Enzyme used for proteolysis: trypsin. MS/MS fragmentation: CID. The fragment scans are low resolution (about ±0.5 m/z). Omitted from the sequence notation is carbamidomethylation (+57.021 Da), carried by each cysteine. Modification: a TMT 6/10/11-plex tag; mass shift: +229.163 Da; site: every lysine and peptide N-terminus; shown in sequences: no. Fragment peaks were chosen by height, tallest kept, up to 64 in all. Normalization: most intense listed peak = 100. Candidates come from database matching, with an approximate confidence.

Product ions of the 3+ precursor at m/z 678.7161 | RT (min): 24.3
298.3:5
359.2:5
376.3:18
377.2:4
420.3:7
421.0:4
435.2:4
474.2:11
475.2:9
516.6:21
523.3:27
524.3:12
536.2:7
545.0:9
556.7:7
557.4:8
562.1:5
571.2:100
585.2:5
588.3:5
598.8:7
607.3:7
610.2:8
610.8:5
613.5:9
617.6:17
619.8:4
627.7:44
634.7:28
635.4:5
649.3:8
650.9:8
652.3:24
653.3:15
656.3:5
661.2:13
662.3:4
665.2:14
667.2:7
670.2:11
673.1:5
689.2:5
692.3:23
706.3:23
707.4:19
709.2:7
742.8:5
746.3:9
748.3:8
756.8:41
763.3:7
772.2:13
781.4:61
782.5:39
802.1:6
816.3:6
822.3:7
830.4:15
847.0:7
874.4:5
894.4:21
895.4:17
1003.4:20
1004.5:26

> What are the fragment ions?
y(1) 376.3, y(2) 523.3, y(3) 652.3, y(4) 781.4, y(5) 894.4, y(6)++ 516.6, y(9)++ 665.2, b(3) 607.3, b(4) 706.3, b(6) 874.4, b(7) 1003.4, b(8)++ 571.2, b(9)++ 627.7, b(10)++ 692.3, b(11)++ 756.8, y(4)-H2O 763.3, y(1) 13C 377.2, y(2) 13C 524.3, y(4) 13C 782.5

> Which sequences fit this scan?
ITYVPAEHLEEFK
ID confidence: high

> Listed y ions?
y1, y2, y3, y4, y5, y6 and y9.

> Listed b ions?
b3, b4, b6, b7, b8, b9, b10 and b11.

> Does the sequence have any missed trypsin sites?
No missed cleavages.